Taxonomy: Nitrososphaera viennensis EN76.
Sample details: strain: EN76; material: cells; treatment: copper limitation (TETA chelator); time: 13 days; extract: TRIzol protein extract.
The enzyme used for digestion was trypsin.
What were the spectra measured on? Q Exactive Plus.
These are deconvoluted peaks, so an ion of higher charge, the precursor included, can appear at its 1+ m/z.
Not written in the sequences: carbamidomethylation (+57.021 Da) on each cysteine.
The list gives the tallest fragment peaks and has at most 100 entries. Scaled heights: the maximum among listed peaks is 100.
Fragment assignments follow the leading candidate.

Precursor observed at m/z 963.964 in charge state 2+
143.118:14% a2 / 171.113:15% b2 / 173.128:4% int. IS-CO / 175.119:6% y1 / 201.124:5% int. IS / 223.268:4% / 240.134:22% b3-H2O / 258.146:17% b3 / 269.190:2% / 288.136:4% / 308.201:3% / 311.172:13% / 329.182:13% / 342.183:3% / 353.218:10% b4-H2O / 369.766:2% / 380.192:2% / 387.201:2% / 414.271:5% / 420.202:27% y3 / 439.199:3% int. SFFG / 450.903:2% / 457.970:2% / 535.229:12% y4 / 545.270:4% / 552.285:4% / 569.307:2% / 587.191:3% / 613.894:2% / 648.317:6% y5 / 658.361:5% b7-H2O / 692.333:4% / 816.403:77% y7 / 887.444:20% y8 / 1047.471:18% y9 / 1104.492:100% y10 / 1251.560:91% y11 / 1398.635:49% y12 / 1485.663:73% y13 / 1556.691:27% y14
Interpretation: GISLASFFGCAPALDMNR
Match confidence: confident, 99%
Explained intensity: 88% | Bond coverage: 14 of 17 | Organism: Nitrososphaera viennensis | Stretches of unproven order: G1-I2, P12-A13, M16-N17